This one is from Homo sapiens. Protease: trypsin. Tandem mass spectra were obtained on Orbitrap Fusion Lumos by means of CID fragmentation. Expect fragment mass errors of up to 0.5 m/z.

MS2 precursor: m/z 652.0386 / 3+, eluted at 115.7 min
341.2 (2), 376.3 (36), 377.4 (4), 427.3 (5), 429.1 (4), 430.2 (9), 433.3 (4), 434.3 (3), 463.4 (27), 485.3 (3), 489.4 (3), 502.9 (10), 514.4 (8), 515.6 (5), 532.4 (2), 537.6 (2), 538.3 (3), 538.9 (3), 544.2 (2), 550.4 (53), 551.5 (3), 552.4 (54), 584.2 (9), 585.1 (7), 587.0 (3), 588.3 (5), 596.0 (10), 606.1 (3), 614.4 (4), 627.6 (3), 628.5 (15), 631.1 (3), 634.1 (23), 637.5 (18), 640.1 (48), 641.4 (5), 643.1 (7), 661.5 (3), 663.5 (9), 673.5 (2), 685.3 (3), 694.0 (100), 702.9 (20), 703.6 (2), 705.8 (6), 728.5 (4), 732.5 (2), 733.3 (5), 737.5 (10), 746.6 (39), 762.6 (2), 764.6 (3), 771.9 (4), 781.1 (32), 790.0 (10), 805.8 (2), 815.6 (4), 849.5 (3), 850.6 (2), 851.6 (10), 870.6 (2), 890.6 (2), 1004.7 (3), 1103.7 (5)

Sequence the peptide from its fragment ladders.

The precursor appears at m/z 652.0386 with charge 3+; its neutral mass is 1953.094 Da.

y fragments, read from the C-terminus, starting with one water and one proton (19.018):
y1 376.3: +357.3 = K(+229.16)
y2 463.4: +87.1 = S
y3 550.4: +87.0 = S
y4 663.5: +113.1 = L/I
y5 764.6: +101.1 = T
y6 851.6: +87.0 = S
Last y ion to MH+: 1102.5 = a gap that this step does not resolve

b ions read from the N-terminal end; the starting point is a proton (1.007):
b(n) 661.5: +660.5 = a gap that this step does not resolve
b(n) 762.6: +101.1 = T
b(n) 890.6: +128.0 = Q
b(n) 1004.7: +114.1 = N
b(n) 1103.7: +99.0 = V

So far the sequence reads [660.5 Da]TQNVSTLSSK[TMT6plex], with masses in place of the unread parts. Any L could be I.

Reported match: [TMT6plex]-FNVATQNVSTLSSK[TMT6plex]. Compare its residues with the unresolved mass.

[TMT6plex]-FNVA weighs 660.380, for the gap of 660.5.
Total: 1953.094 Da calculated, 1953.094 Da from the precursor.

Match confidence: very strong, 99%
Ions assigned:
376.3: y1
463.4: y2
502.9: b7 2+
532.4: y3-H2O
550.4: y3
551.5: y3 M+1
552.4: b8 2+
596.0: b9 2+
637.5: b10-H2O 2+
661.5: b4
663.5: y4
694.0: b11-H2O 2+
702.9: b11 2+
732.5: y12 2+
737.5: b12-H2O 2+
746.6: b12 2+
762.6: b5
764.6: y5
851.6: y6
890.6: b6
1004.7: b7
1103.7: b8